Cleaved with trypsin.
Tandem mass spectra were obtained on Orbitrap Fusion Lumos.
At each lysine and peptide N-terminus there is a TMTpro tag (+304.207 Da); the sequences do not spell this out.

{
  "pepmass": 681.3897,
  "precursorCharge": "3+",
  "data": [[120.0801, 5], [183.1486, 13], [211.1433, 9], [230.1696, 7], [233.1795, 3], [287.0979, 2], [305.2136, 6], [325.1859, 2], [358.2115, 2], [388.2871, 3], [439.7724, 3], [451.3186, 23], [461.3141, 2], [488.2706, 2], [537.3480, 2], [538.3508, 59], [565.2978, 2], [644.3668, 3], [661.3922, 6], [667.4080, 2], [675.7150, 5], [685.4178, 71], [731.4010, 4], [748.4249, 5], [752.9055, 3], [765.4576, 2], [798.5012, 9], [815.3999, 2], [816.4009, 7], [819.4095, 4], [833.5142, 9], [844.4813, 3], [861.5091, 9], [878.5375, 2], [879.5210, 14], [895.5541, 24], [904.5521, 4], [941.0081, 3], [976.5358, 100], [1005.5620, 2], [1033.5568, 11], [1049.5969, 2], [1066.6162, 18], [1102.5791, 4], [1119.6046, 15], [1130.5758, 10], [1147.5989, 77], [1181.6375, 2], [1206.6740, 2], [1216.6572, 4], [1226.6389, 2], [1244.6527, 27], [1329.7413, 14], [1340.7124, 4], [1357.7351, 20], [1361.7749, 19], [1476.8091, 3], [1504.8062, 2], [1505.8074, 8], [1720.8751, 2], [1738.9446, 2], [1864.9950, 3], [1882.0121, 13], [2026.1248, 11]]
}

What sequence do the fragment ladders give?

From precursor m/z 681.3897 and charge 3+, the neutral mass comes to 2041.147 Da.

Starting from water plus a proton (19.018), the y series reads from the C-terminus:
y1 451.3186: +432.3008 = K(+304.21)
y2 538.3508: +87.0322 = S
y3 685.4178: +147.0670 = F
y4 798.5012: +113.0834 = L/I
y5 895.5541: +97.0529 = P
y7 1066.6162: +171.0621 = a gap that fits G + N (order open)
y8 1181.6375: +115.0213 = a mass that would fit D
Gap between the last y ion and the whole peptide (MH+): 860.52 = a gap of unknown composition

b fragments, read from the N-terminus, starting with one proton (1.007):
b1 461.3141: +460.3068 = R with the terminal +304.21
b3 661.3922: +200.0781 = a gap that fits A + E, or C + P (order open)
b4 748.4249: +87.0327 = S
b5 861.5091: +113.0842 = L/I
b6 976.5358: +115.0267 = a mass that would fit D
b7 1033.5568: +57.0210 = G
b8 1147.5989: +114.0421 = N
b9 1244.6527: +97.0538 = P
b10 1357.7351: +113.0824 = L/I
b11 1504.8062: +147.0711 = F
Going from the last b ion to the whole peptide (MH+ minus water): 519.34 = a gap that fits K(+304.21) + S (order open)

These steps get as far as R<gap 200.0781>SL<gap 115.0267>GNPLFSK, leaving the gaps open. Mass does not tell L from I, so L stands for either.

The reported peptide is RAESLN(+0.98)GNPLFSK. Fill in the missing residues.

- AE: calculated 200.080, observed 200.0781
- N(+0.98): calculated 115.027, observed 115.0267
The peptide's calculated mass is 2041.145 Da.

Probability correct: 0.99
Peaks accounted for:
451.3186 y1
538.3508 y2
685.4178 y3
798.5012 y4
895.5541 y5
1066.6162 y7
1181.6375 y8
461.3141 b1
661.3922 b3
748.4249 b4
861.5091 b5
976.5358 b6
1033.5568 b7
1147.5989 b8
1244.6527 b9
1357.7351 b10
1504.8062 b11
752.9055 b11^2
667.4080 y3-H2O
439.7724 y5-NH3^2
1049.5969 y7-NH3
644.3668 b3-NH3
731.4010 b4-NH3
844.4813 b5-NH3
1130.5758 b8-NH3
565.2978 b8-H2O^2
1226.6389 b9-H2O
1340.7124 b10-NH3
833.5142 a5
1005.5620 a7
1119.6046 a8
1216.6572 a9
1329.7413 a10
1476.8091 a11
675.7150 p-NH3^3
183.1486 int PL-CO
211.1433 int PL
287.0979 int N(+0.98)GN
325.1859 int NPL
358.2115 int PLF
120.0801 F immonium
305.2136 cleaved tag